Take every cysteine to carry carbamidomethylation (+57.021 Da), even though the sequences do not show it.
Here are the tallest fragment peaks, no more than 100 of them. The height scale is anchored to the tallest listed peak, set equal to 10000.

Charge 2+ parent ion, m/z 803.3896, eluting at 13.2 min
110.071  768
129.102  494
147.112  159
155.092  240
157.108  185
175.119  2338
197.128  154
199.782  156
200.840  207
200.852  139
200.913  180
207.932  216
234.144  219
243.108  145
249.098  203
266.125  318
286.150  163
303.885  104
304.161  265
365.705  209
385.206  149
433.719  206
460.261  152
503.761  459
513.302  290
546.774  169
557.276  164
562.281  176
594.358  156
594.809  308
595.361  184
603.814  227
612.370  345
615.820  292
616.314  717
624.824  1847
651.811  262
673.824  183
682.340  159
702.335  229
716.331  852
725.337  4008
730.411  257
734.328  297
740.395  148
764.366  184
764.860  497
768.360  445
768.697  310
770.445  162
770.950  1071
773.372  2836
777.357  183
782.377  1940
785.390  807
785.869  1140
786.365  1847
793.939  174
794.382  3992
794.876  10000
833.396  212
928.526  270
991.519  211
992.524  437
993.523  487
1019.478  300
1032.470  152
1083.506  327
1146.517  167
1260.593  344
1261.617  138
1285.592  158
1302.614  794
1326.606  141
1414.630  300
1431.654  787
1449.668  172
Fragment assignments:
175.119: y1 +R
304.161: y2 +E
460.261: y3 +R
730.411: y5 +RN
503.761: y7++ +FE
624.824: y9++ +LE
682.340: y10++ +D
243.108: b2 +NQ
1032.470: b8
1146.517: b9 +N
1302.614: b10 +R
651.811: b10++
1431.654: b11 +E
716.331: b11++
157.108: y1-H2O
286.150: y2-H2O
557.276: y4-NH3
615.820: y9-H2O++
616.314: y9-NH3++
673.824: y10-NH3++
1285.592: b10-NH3
1414.630: b11-NH3
794.382: prec-H2O++
794.876: prec-NH3++
Putative peptide: NQDLEFERNRER
P(correct): 99%
Cleavages seen: 8 of 11 | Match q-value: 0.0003 | Protein: Cytoplasmic aconitate hydratase (ACO1, P21399) | Location: 142-153 | Neutral mass: 1604.765 Da

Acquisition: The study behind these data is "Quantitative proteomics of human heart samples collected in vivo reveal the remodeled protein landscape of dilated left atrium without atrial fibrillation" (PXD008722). Organism of origin: Homo sapiens. Cleavage enzyme: trypsin. Note that the data were acquired on Q Exactive with HCD fragmentation.